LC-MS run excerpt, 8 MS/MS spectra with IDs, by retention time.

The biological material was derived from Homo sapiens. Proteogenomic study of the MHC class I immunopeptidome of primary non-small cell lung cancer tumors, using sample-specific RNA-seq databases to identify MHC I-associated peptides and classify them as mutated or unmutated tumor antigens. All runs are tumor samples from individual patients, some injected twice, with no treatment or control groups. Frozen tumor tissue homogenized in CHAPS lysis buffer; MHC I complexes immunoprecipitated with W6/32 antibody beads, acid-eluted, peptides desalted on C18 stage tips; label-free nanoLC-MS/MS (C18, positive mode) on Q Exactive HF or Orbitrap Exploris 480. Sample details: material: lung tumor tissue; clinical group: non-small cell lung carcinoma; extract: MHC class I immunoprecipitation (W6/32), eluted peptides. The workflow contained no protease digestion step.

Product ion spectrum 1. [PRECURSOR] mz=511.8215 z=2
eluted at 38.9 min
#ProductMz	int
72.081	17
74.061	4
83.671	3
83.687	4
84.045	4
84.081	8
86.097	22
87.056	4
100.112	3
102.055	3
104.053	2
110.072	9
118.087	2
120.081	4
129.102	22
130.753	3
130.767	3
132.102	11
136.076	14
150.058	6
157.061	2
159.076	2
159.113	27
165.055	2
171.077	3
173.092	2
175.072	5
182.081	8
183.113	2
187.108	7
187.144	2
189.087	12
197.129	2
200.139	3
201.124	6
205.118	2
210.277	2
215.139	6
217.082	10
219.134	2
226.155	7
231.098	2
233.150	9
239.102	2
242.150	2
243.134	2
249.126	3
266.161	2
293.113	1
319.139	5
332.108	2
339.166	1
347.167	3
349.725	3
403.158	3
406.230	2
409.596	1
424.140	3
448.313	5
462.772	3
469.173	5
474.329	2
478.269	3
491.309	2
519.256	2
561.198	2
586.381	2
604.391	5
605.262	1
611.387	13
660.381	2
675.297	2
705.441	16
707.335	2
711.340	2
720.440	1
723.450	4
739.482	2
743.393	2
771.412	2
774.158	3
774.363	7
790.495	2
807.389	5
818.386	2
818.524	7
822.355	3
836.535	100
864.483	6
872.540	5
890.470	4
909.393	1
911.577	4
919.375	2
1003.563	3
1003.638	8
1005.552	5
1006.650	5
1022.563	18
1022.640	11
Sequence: SVPKHKLTL
Conf.: 99%
Matched intensity: 48%
Protein match: Ubiquitin carboxyl-terminal hydrolase 4 (USP4, Q13107)
Organism: Homo sapiens
Peak assignments:
* 132.102 = y(1)
* 233.150 = y(2)
* 474.329 = y(4)
* 611.387 = y(5)
* 739.482 = y(6)
* 836.535 = y(7)
* 187.108 = b(2)
* 790.495 = b(7)
* 215.139 = y(2)-H2O
* 818.524 = y(7)-H2O
* 660.381 = b(6)-NH3
* 159.113 = a(2)
* 1022.640 = precursor
* 491.309 = int PKHK
* 604.391 = int PKHKL
* 705.441 = int PKHKLT
* 72.081 = V immonium
* 74.061 = T immonium
* 84.081 = K-NH3 immonium
* 86.097 = L/I immonium
* 110.072 = H immonium

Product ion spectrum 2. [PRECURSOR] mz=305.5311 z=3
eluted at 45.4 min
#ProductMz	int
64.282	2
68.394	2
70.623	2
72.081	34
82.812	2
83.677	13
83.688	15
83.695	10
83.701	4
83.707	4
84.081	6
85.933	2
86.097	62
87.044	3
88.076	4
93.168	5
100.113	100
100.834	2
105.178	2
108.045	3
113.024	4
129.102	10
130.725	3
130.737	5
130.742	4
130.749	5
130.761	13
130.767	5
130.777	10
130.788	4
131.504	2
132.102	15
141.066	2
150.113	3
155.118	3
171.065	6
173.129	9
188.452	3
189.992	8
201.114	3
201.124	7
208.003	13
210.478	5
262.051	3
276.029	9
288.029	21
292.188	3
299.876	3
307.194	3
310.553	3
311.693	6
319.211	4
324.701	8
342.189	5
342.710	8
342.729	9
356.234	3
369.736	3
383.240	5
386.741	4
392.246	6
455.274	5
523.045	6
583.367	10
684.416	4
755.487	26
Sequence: ANRLKTVL
Conf.: 95%
Matched intensity: 28%
Protein match: Hypoxia up-regulated protein 1 (HYOU1, Q9Y4L1)
Organism: Homo sapiens
Peak assignments:
* 132.102 = y(1)
* 342.189 = b(3)
* 455.274 = b(4)
* 583.367 = b(5)
* 292.188 = b(5)++
* 684.416 = b(6)
* 342.710 = b(6)++
* 392.246 = b(7)++
* 383.240 = b(7)-H2O++
* 72.081 = V immonium
* 84.081 = K-NH3 immonium
* 86.097 = L/I immonium

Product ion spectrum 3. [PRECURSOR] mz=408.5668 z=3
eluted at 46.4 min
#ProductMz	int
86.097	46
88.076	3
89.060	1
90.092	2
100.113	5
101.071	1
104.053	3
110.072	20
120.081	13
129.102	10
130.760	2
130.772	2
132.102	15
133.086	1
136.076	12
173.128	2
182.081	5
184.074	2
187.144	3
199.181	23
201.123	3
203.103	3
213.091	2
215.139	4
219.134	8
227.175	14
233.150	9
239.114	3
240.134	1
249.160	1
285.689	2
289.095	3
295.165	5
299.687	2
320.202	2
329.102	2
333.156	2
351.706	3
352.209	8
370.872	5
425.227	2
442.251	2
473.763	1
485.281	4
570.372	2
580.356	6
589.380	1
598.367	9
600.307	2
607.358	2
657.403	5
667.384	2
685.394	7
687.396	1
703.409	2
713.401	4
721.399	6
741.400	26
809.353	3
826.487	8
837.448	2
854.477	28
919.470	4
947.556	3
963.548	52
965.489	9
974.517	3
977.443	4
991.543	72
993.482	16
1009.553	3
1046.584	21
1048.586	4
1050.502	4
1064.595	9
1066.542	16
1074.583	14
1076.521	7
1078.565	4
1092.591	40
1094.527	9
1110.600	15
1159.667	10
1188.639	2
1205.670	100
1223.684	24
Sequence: RERLGEIHTL
Conf.: 99%
Matched intensity: 46%
Protein match: SPRY domain-containing SOCS box protein 1 (SPSB1, Q96BD6)
Organism: Homo sapiens
Peak assignments:
* 132.102 = y(1)
* 233.150 = y(2)
* 442.251 = b(3)
* 741.400 = b(6)
* 854.477 = b(7)
* 991.543 = b(8)
* 1092.591 = b(9)
* 215.139 = y(2)-H2O
* 425.227 = b(3)-NH3
* 974.517 = b(8)-NH3
* 1074.583 = b(9)-H2O
* 713.401 = a(6)
* 826.487 = a(7)
* 963.548 = a(8)
* 1064.595 = a(9)
* 1223.684 = precursor
* 86.097 = L/I immonium
* 110.072 = H immonium

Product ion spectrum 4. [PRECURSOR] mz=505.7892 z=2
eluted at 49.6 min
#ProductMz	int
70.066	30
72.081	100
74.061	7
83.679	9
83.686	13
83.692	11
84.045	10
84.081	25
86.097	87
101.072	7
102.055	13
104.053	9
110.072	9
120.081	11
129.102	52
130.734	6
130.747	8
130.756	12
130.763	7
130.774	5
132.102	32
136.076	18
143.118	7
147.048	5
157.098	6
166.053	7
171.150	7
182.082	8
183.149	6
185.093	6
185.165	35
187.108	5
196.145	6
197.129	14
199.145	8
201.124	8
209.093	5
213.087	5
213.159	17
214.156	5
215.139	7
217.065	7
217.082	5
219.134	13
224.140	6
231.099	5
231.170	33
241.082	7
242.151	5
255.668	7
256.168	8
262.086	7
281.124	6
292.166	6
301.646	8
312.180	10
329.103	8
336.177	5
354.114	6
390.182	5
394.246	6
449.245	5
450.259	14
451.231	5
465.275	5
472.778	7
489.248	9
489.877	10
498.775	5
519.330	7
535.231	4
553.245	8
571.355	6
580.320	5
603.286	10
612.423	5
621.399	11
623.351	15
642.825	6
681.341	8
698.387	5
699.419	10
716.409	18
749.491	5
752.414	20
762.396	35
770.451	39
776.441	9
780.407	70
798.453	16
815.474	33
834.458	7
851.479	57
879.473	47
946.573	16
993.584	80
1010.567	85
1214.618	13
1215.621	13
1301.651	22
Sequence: M(+15.99)NKYKVVL
Conf.: 99%
Matched intensity: 49%
Peak assignments:
* 132.102 = y(1)
* 231.170 = y(2)
* 621.399 = y(5)
* 749.491 = y(6)
* 262.086 = b(2)
* 390.182 = b(3)
* 553.245 = b(4)
* 681.341 = b(5)
* 780.407 = b(6)
* 879.473 = b(7)
* 213.159 = y(2)-H2O
* 489.248 = b(4)-CH4SO
* 535.231 = b(4)-H2O
* 716.409 = b(6)-CH4SO
* 762.396 = b(6)-H2O
* 815.474 = b(7)-CH4SO
* 752.414 = a(6)
* 851.479 = a(7)
* 1010.567 = precursor
* 519.330 = int KYKV
* 72.081 = V immonium
* 84.081 = K-NH3 immonium
* 86.097 = L/I immonium
* 104.053 = M immonium
* 136.076 = Y immonium

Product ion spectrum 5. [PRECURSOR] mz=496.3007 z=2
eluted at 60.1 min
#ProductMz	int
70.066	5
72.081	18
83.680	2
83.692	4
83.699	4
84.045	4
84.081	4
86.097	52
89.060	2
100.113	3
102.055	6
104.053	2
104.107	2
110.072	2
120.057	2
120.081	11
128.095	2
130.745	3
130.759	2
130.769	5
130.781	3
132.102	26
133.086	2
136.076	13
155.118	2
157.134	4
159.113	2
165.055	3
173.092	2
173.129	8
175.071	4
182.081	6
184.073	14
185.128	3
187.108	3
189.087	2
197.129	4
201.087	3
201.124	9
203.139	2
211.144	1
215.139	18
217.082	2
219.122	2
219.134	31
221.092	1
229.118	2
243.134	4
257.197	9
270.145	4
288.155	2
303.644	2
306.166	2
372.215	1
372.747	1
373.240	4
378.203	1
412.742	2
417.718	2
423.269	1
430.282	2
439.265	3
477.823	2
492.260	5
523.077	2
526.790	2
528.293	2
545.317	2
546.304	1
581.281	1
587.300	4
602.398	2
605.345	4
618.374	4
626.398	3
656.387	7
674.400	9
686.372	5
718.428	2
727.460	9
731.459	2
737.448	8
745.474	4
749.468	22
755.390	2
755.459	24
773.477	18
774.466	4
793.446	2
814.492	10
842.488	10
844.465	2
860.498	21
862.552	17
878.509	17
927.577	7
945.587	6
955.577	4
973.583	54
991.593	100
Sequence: ELFRKVSL
Conf.: 99%
Matched intensity: 54%
Protein match: Tyrosine-protein phosphatase non-receptor type 13 (PTPN13, Q12923)
Organism: Homo sapiens
Peak assignments:
* 132.102 = y(1)
* 219.134 = y(2)
* 602.398 = y(5)
* 749.468 = y(6)
* 862.552 = y(7)
* 243.134 = b(2)
* 546.304 = b(4)
* 674.400 = b(5)
* 860.498 = b(7)
* 201.124 = y(2)-H2O
* 731.459 = y(6)-H2O
* 423.269 = y(7)-NH3++
* 528.293 = b(4)-H2O
* 656.387 = b(5)-H2O
* 755.459 = b(6)-H2O
* 842.488 = b(7)-H2O
* 102.055 = a(1)
* 215.139 = a(2)
* 991.593 = precursor
* 159.113 = int VS-CO
* 187.108 = int VS
* 72.081 = V immonium
* 84.045 = E-H2O immonium
* 84.081 = K-NH3 immonium
* 86.097 = L/I immonium
* 120.081 = F immonium

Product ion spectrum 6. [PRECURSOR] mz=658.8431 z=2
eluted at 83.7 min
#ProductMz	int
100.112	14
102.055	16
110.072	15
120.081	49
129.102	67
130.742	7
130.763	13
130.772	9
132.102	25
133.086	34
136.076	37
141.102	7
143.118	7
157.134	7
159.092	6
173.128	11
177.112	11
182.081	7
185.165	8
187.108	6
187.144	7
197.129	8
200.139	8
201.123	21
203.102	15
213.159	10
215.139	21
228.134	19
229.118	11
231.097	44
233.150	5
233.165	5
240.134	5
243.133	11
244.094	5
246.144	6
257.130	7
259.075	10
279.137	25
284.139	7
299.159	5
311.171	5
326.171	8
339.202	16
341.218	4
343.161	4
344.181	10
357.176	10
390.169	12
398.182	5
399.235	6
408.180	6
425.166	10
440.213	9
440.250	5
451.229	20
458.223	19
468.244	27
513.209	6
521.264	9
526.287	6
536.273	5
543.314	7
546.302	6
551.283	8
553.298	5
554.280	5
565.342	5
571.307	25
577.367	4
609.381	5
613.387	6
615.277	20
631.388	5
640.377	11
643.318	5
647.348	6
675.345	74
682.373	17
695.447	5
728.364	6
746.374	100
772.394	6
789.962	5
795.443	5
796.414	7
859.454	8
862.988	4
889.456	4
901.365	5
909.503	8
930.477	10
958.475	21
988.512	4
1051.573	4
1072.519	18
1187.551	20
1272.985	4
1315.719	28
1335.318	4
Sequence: TELNLPQLEM(+15.99)L
Conf.: 99%
Matched intensity: 37%
Protein match: Prefoldin subunit 5 (PFDN5, Q99471)
Organism: Homo sapiens
Peak assignments:
* 132.102 = y(1)
* 279.137 = y(2)
* 408.180 = y(3)
* 521.264 = y(4)
* 746.374 = y(6)
* 859.454 = y(7)
* 231.097 = b(2)
* 344.181 = b(3)
* 458.223 = b(4)
* 571.307 = b(5)
* 796.414 = b(7)
* 909.503 = b(8)
* 215.139 = y(2)-CH4SO
* 390.169 = y(3)-H2O
* 682.373 = y(6)-CH4SO
* 728.364 = y(6)-H2O
* 326.171 = b(3)-H2O
* 440.213 = b(4)-H2O
* 553.298 = b(5)-H2O
* 554.280 = b(5)-NH3
* 203.102 = a(2)
* 543.314 = a(5)
* 339.202 = int LPQ
* 341.218 = int LNL
* 357.176 = int ELN
* 468.244 = int PQLE
* 615.277 = int PQLEM(+15.99)
* 102.055 = E immonium

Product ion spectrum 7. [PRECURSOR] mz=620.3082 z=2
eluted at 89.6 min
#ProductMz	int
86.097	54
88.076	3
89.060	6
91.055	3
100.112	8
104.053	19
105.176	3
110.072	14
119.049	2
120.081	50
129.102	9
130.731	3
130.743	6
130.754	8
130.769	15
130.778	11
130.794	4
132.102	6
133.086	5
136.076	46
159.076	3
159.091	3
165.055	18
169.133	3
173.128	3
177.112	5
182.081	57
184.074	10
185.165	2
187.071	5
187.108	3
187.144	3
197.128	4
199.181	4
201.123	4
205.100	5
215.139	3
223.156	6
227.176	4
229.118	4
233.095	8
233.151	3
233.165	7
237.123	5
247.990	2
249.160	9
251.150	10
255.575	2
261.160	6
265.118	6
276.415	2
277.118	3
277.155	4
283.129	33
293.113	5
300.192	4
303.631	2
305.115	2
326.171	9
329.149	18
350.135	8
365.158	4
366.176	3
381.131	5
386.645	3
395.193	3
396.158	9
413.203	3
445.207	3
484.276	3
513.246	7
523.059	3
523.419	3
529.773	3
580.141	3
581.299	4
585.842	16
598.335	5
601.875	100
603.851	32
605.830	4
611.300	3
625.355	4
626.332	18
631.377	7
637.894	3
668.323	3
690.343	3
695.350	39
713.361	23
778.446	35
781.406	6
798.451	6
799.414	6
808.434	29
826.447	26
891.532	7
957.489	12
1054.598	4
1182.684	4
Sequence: HLDFISIMTY
Conf.: 99%
Matched intensity: 50%
Protein match: Chitinase-3-like protein 1 (CHI3L1, P36222)
Organism: Homo sapiens
Peak assignments:
* 182.081 = y(1)
* 283.129 = y(2)
* 251.150 = b(2)
* 366.176 = b(3)
* 513.246 = b(4)
* 626.332 = b(5)
* 713.361 = b(6)
* 826.447 = b(7)
* 957.489 = b(8)
* 529.773 = b(9)++
* 265.118 = y(2)-H2O
* 396.158 = y(3)-H2O
* 695.350 = b(6)-H2O
* 808.434 = b(7)-H2O
* 223.156 = a(2)
* 598.335 = a(5)
* 798.451 = a(7)
* 611.300 = precursor-H2O++
* 173.128 = int IS-CO
* 201.123 = int IS
* 205.100 = int MT-CO
* 229.118 = int LD
* 233.095 = int MT
* 233.165 = int FI-CO
* 261.160 = int FI
* 86.097 = L/I immonium
* 104.053 = M immonium
* 110.072 = H immonium
* 120.081 = F immonium
* 136.076 = Y immonium
Probably co-isolated: GEYLFERLTL/2 at m/z 620.83, with y(1) 132.102, b(2) 187.071, y(2) 233.151, b(3) 350.135, y(5) 631.377, y(6) 778.446, y(7) 891.532, y(8) 1054.598

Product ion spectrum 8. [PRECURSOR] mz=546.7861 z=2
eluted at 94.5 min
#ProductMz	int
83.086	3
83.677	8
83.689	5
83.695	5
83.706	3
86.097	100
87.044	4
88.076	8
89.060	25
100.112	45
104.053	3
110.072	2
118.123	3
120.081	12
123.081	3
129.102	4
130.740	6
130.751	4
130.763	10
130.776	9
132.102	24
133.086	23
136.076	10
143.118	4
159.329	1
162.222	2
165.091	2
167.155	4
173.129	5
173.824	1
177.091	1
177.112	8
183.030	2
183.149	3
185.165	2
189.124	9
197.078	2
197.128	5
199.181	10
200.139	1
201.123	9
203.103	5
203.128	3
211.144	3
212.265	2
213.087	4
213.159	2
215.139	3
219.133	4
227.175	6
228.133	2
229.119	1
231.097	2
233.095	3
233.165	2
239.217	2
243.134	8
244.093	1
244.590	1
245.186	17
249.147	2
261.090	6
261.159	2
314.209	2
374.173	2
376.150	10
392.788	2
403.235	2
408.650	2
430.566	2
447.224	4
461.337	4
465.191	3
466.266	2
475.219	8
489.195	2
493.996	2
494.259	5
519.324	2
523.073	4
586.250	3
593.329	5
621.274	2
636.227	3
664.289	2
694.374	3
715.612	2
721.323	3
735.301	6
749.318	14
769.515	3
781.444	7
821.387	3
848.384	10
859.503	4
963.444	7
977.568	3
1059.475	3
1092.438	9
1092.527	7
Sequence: MELPDYVLL
Conf.: 99%
Matched intensity: 35%
Protein match: Liprin-beta-1 (PPFIBP1, Q86W92)
Organism: Homo sapiens
Peak assignments:
* 132.102 = y(1)
* 245.186 = y(2)
* 261.090 = b(2)
* 374.173 = b(3)
* 586.250 = b(5)
* 749.318 = b(6)
* 848.384 = b(7)
* 227.175 = y(2)-H2O
* 233.095 = a(2)
* 721.323 = a(6)
* 376.150 = int PDY
* 475.219 = int PDYV
* 86.097 = L/I immonium
* 104.053 = M immonium
* 136.076 = Y immonium